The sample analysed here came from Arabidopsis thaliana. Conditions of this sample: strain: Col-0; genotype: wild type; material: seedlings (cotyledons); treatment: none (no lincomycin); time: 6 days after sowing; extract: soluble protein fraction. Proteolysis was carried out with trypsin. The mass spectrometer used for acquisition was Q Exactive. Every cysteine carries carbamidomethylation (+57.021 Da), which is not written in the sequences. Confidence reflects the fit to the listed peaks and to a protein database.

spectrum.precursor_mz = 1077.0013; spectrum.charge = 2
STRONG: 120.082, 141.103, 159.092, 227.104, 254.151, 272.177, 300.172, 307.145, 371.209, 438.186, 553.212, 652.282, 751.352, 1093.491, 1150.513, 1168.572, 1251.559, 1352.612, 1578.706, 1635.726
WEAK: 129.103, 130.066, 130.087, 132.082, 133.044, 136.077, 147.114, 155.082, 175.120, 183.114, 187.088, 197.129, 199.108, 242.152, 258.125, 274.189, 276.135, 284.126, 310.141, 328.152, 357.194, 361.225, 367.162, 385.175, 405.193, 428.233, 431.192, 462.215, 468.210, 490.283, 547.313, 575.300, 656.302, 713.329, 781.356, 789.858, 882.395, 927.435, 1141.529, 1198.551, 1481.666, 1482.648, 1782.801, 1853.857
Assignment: IWAFGPETTGPNMVVDMCK
Posterior probability: 0.99
Calculated monoisotopic mass: 2151.9792 Da | Precursor mass error: +4.1 ppm | Explained intensity: 77% | From protein: Elongation factor 2 (LOS1, Q9ASR1) | Position in protein: 634-652 | Stretches of unproven order: I1-W2, P11-N12
Identified fragments: immonium F (120.082) | y1-H2O (129.103) | y1-NH3 (130.087) | immonium C(cam) (133.044) | y1 (147.114) | int(GP) (155.082) | immonium W (159.092) | int(PE-CO) (199.108) | int(PE) (227.104) | int(WA) (258.125) | a2 (272.177) | int(AFG) (276.135) | int(GPE) (284.126) | b2 (300.172) | y2 (307.145) | int(PET-H2O) (310.141) | int(PET) (328.152) | b3 (371.209) | int(GPET) (385.175) | int(WAF) (405.193) | int(FGPE) (431.192) | y3 (438.186) | int(WAFG) (462.215) | y4 (553.212) | b5 (575.300) | y5 (652.282) | y6 (751.352) | y14(2+) (789.858) | y7 (882.395) | y9 (1093.491) | y10 (1150.513) | y11 (1251.559) | y12 (1352.612) | y13 (1481.666) | y14 (1578.706) | y15 (1635.726) | y16 (1782.801)